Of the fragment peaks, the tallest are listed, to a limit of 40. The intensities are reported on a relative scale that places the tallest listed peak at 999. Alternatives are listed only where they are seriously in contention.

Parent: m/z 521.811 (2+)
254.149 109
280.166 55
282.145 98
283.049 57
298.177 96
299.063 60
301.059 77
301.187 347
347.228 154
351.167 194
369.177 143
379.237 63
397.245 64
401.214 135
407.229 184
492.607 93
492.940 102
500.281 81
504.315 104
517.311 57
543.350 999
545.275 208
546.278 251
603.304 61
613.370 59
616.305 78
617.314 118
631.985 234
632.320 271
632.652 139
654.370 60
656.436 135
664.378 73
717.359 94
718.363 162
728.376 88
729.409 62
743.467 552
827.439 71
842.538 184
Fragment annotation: y5 543.350, y7 743.467, y8 842.538, y3 347.228, b4-18 369.177, y6 656.436, b3-18 282.145, SIP internal 298.177, VSIP internal 397.245, SIP-18 internal 280.166
Matches:
- EAVSIPVTVK - high
Formula: C47H83N11O15 | Calculated monoisotopic mass: 1041.6070 Da | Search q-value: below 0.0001

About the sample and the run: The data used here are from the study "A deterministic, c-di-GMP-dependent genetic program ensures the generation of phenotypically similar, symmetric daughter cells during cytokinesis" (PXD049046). Organism(s): Myxococcus xanthus. The digesting enzyme was trypsin. Measured on Orbitrap Exploris 480 (HCD).